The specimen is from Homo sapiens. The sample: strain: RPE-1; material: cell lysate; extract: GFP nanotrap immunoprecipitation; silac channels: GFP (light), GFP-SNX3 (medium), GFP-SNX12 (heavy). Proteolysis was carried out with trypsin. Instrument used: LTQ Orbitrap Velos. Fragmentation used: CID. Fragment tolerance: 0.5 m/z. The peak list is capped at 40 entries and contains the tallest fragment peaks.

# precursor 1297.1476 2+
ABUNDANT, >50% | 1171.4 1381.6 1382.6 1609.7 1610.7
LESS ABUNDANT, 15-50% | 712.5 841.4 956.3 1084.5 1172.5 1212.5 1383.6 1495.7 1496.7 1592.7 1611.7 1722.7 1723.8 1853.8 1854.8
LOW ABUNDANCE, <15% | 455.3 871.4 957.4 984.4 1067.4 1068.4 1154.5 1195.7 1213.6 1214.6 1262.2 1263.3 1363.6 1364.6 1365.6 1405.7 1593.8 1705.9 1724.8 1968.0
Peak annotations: 455.3: y3; 712.5: y6; 841.4: y7; 956.3: y8; 1084.5: y9; 1171.4: y10; 1381.6: y12; 1495.7: y13; 1609.7: y14; 1722.7: y15; 1853.8: y16; 871.4: b8; 984.4: b9; 1212.5: b11; 1067.4: y9-NH3; 1154.5: y10-NH3; 1363.6: y12-H2O; 1592.7: y14-NH3; 1195.7: b11-NH3; 1405.7: b13-NH3; 957.4: y8 iso1; 1172.5: y10 iso1; 1213.6: b11 iso1; 1382.6: y12 iso1; 1496.7: y13 iso1; 1593.8: y14-NH3 iso1; 1610.7: y14 iso1; 1723.8: y15 iso1; 1854.8: y16 iso1
Leading candidate: VVGQQDLMINNPLSQDEGSLWNK[Label:13C(6)15N(2)]
Reliability: 99%
Mods: a heavy SILAC label on K23 | Formula: C105[13C]6H177N29[15N]2O38S | Monoisotopic mass: 2592.2734 Da | Matched intensity: 86% | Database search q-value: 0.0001 | Organism: Homo sapiens